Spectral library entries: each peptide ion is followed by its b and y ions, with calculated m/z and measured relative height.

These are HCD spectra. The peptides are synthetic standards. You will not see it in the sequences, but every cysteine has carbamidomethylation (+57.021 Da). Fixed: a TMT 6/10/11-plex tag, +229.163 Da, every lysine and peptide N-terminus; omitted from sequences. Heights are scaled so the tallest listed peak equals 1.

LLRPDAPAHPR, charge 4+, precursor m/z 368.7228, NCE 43
136.589: 0.020 = y(2)^2+
175.119: 0.630 = y(1)
272.172: 0.610 = y(2)
289.164: 0.020 = y(5)^2+
306.723: 0.110 = b(3)^2+
343.254: 0.170 = b(1)
409.231: 0.070 = y(3)
412.763: 1.000 = b(5)^2+
448.282: 0.070 = b(6)^2+
456.338: 0.100 = b(2)
480.268: 0.070 = y(4)
496.808: 0.050 = b(7)^2+
577.320: 0.050 = y(5)
648.358: 0.020 = y(6)
824.519: 0.020 = b(5)

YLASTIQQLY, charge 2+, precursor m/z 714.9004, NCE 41
182.081: 0.120 = y(1)
295.165: 0.060 = y(2)
393.234: 0.310 = b(1)
506.318: 0.470 = b(2)
577.355: 0.520 = b(3)
664.387: 0.540 = b(4)
765.434: 1.000 = b(5)
878.518: 0.240 = b(6)
1006.577: 0.160 = b(7)
1134.636: 0.020 = b(8)

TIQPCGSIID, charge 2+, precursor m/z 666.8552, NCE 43
247.129: 0.080 = y(2)
331.218: 0.160 = b(1)
444.302: 0.360 = b(2)
572.361: 1.000 = b(3)
669.413: 0.010 = b(4)
829.444: 0.040 = b(5)
886.465: 0.050 = b(6)
973.497: 0.110 = b(7)

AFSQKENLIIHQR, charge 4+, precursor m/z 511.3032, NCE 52
175.119: 0.710 = y(1)
220.622: 0.200 = y(3)^2+
301.207: 1.000 = b(1)
303.178: 0.460 = y(2)
440.236: 0.560 = y(3)
447.269: 0.030 = y(7)^2+
448.276: 0.770 = b(2)
510.816: 0.520 = b(5)^2+
535.308: 0.390 = b(3)
553.320: 0.690 = y(4)
575.337: 0.420 = b(6)^2+
632.359: 0.420 = b(7)^2+
663.366: 0.150 = b(4)
666.405: 0.220 = y(5)

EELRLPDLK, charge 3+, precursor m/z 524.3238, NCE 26
351.223: 0.180 = y(4)^2+
359.213: 0.070 = b(1)
376.276: 0.070 = y(1)
379.224: 0.220 = b(4)^2+
407.765: 0.060 = y(5)^2+
435.766: 0.080 = b(5)^2+
488.255: 0.410 = b(2)
489.360: 0.510 = y(2)
541.806: 1.000 = b(7)^2+
598.348: 0.060 = b(8)^2+
604.387: 0.050 = y(3)
606.879: 0.070 = y(8)^2+
701.440: 0.190 = y(4)
814.524: 0.060 = y(5)

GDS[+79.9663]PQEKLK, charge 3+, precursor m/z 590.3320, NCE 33
376.276: 0.040 = y(1)
402.219: 0.120 = b(2)
423.812: 0.070 = y(3)^2+
488.334: 0.050 = y(4)^2+
489.360: 0.020 = y(2)
569.217: 0.070 = b(3)
600.889: 1.000 = y(6)^2+
640.818: 0.020 = b(7)^2+
684.389: 0.040 = y(7)^2+
697.360: 0.010 = b(8)^2+

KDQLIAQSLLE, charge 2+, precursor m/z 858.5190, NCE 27
148.060: 0.011 = y(1)
261.145: 0.110 = y(2)
374.229: 0.022 = y(3)
461.261: 0.022 = y(4)
528.845: 0.209 = b(5)^2+
564.363: 0.154 = b(6)^2+
587.428: 0.022 = b(1)
589.319: 0.033 = y(5)
628.392: 0.461 = b(7)^2+
660.356: 0.044 = y(6)
671.908: 0.747 = b(8)^2+
702.455: 0.143 = b(2)
728.450: 1.000 = b(9)^2+
784.992: 0.956 = b(10)^2+
830.514: 0.033 = b(3)
943.598: 0.055 = b(4)
1014.583: 0.022 = y(9)
1056.682: 0.110 = b(5)
1127.719: 0.077 = b(6)
1255.777: 0.044 = b(7)
1342.809: 0.022 = b(8)
1455.894: 0.011 = b(9)

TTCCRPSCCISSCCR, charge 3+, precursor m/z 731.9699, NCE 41
175.119: 0.313 = y(1)
331.218: 0.121 = b(1)
335.150: 0.101 = y(2)
432.266: 0.172 = b(2)
454.718: 0.151 = b(5)^2+
495.180: 0.061 = y(3)
546.760: 0.061 = b(7)^2+
582.212: 0.212 = y(4)
592.296: 0.263 = b(3)
626.775: 0.141 = b(8)^2+
669.244: 0.556 = y(5)
706.791: 0.323 = b(9)^2+
721.791: 0.051 = y(11)^2+
752.327: 0.151 = b(4)
763.333: 0.151 = b(10)^2+
782.328: 0.323 = y(6)
801.807: 0.040 = y(12)^2+
806.849: 0.212 = b(11)^2+
850.365: 0.121 = b(12)^2+
881.822: 0.040 = y(13)^2+
930.380: 0.040 = b(13)^2+
932.346: 0.131 = y(14)^2+
942.359: 0.384 = y(7)
1010.395: 0.172 = b(14)^2+
1102.390: 0.182 = y(8)
1189.422: 0.273 = y(9)
1286.474: 1.000 = y(10)